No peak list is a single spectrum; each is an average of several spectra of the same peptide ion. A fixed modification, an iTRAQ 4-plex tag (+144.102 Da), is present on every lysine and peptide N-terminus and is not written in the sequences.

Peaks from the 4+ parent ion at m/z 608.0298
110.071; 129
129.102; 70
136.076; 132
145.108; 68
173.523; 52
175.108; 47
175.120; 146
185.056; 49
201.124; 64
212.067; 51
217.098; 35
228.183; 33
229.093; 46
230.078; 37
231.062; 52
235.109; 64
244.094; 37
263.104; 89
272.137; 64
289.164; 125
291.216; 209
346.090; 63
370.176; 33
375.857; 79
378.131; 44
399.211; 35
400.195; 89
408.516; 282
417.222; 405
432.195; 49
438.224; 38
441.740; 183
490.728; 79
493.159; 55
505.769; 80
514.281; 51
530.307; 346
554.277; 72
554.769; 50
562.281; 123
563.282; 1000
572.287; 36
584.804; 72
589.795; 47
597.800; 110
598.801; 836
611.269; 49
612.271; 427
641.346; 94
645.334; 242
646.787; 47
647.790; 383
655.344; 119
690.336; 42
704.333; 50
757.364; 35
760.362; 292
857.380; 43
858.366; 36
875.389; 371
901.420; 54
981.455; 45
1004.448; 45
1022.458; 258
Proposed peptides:
1. S[+79.9663]HSKGDQDAIFDDDIQNR, 0.60
2. SHS[+79.9663]KGDQDAIFDDDIQNR, 0.35
Ions assigned (best match): H immonium 110.071 | whole tag 145.108 | y1 175.120 | internal DD 231.062 | internal FD-CO 235.109 | internal DQ 244.094 | internal FD 263.104 | y2-NH3 272.137 | y2 289.164 | internal DDD 346.090 | b7+++ 370.176 | internal FDD 378.131 | y3-H2O 399.211 | y3-NH3 400.195 | b8+++ 408.516 | y3 417.222 | b9+++ 432.195 | b3-H3PO4 438.224 | b6-H3PO4++ 441.740 | b6++ 490.728 | internal FDDD 493.159 | b7-H3PO4++ 505.769 | y4 530.307 | b8-H3PO4++ 563.282 | b9-H3PO4++ 598.801 | b8++ 612.271 | y5 645.334 | b9++ 647.790 | b10-H3PO4++ 655.344 | b10++ 704.333 | y6 760.362 | y7-H2O 857.380 | y7-NH3 858.366 | y7 875.389 | b14-H3PO4++ 901.420 | y8-H2O 1004.448 | y8 1022.458

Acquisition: The material is from Plasmodium falciparum. The technique used to fragment the peptides was HCD.